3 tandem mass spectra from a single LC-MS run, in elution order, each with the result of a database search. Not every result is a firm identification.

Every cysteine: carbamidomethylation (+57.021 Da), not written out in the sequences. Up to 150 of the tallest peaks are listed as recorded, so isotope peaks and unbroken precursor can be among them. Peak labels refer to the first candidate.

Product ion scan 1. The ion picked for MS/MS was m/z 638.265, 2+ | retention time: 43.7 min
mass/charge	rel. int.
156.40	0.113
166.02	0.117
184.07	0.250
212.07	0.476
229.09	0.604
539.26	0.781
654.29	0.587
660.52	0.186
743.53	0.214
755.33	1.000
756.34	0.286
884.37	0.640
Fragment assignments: y4 at 539.26, y5 at 654.29, y6 at 755.33, y7 at 884.37, b2 at 229.09, b2-NH3 at 212.07, y6 isotope at 756.34
Likeliest peptide: NNYETN(+0.98)SNYR
Confidence in the match: very high
Explained intensity: 83% | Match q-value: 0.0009 | Neutral mass: 1274.515 Da

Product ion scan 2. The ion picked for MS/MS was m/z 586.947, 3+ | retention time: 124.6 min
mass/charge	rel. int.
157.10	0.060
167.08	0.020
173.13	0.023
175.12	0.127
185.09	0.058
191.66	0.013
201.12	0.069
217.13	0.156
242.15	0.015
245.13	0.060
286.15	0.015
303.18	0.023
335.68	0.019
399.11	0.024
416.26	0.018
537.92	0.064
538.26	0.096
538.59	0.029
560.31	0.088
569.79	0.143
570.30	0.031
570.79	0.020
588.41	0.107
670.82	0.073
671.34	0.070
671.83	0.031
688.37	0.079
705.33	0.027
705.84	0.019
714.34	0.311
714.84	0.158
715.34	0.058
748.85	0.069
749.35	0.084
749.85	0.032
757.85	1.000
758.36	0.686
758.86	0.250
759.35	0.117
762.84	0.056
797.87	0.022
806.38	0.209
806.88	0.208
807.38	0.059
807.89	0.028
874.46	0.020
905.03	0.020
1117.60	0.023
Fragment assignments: y1 at 175.12, y2 at 303.18, y3 at 416.26, y5 at 560.31, y6 at 688.37, y10^2+ at 569.79, y12^2+ at 670.82, y13^2+ at 714.34, y14^2+ at 757.85, y15^2+ at 806.38, y15^3+ at 537.92, b2 at 245.13, y2-NH3 at 286.15, y6-H2O^2+ at 335.68, y13-H2O^2+ at 705.33, y14-H2O^2+ at 748.85, y15-NH3^2+ at 797.87, a2 at 217.13, int. PS-CO at 157.10, int. PS-H2O at 167.08, int. SI-CO at 173.13, int. PS at 185.09, int. SI at 201.12, int. IQ at 242.15, y15^3+ isotope at 538.26, y15^3+ 2nd isotope at 538.59, y10^2+ isotope at 570.30, y13-H2O^2+ isotope at 705.84, y13^2+ isotope at 714.84, y14-H2O^2+ isotope at 749.35, y14-H2O^2+ 2nd isotope at 749.85, y14^2+ isotope at 758.36, y14^2+ 2nd isotope at 758.86, y14^2+ 3rd isotope at 759.35, y15^2+ isotope at 806.88, y15^2+ 2nd isotope at 807.38, y15^2+ 3rd isotope at 807.89
Likeliest peptide: FPSSSDLESVQGSIQR with a sodium ion in place of a proton (+21.982 Da) (unlocalised)
Confidence in the match: high
Neutral mass: 1757.819 Da

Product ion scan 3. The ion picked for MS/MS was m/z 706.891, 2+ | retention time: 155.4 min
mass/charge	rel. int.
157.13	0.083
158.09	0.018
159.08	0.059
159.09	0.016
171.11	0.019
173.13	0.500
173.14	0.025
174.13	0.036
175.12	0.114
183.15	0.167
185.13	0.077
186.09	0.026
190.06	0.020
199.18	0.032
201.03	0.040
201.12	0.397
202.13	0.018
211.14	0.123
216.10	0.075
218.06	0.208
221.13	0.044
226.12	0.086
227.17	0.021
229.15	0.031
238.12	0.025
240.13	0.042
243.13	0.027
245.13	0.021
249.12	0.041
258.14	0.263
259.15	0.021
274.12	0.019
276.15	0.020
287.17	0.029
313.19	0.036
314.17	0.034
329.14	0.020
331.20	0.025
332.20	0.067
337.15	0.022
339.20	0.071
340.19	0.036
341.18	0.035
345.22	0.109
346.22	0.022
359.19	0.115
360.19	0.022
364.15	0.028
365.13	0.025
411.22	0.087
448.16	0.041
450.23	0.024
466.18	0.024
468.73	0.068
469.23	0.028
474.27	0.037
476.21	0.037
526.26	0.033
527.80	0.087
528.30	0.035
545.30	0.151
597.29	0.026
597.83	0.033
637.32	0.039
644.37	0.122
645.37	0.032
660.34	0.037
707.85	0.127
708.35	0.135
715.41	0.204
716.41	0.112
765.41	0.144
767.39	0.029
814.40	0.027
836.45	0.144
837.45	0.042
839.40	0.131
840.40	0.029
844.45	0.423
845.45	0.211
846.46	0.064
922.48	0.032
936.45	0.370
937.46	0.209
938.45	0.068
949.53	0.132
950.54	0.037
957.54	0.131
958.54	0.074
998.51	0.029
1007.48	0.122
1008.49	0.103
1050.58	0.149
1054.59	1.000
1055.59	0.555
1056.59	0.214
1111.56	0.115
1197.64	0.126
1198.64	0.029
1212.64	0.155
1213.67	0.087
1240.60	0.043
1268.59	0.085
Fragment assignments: y1 at 175.12, y4 at 474.27, y5 at 545.30, y6 at 644.37, y7 at 715.41, y8 at 844.45, y9 at 957.54, y10 at 1054.59, y10^2+ at 527.80, b2 at 201.12, b3 at 258.14, b4 at 359.19, y1-NH3 at 158.09, y12-H2O^2+ at 597.83, b3-H2O at 240.13, b4-H2O at 341.18, a2 at 173.13, a4 at 331.20, int. GT at 159.08, int. LG at 171.11, int. PI-CO at 183.15, int. PI at 211.14, int. IE at 243.13, int. IEA at 314.17, int. PIE at 340.19, int. PIEA at 411.22, a2 isotope at 174.13, b2 isotope at 202.13, b3 isotope at 259.15, b4 isotope at 360.19, y10^2+ isotope at 528.30, y6 isotope at 645.37, y7 isotope at 716.41, y8 isotope at 845.45, y9 isotope at 958.54, y10 isotope at 1055.59, y10 2nd isotope at 1056.59
Likeliest peptide: SLGTPIEAVAE(+14.02)GVR
Confidence in the match: very low
Neutral mass: 1411.767 Da

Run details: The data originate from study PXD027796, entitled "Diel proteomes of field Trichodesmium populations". Conditions of this sample: organism: Trichodesmium; material: colonies of mixed morphology; setting: open ocean surface, subtropical Atlantic; extract: SDS protein extract, tryptic digest. Proteins were subjected to digestion with trypsin. Data were collected on Q Exactive HF.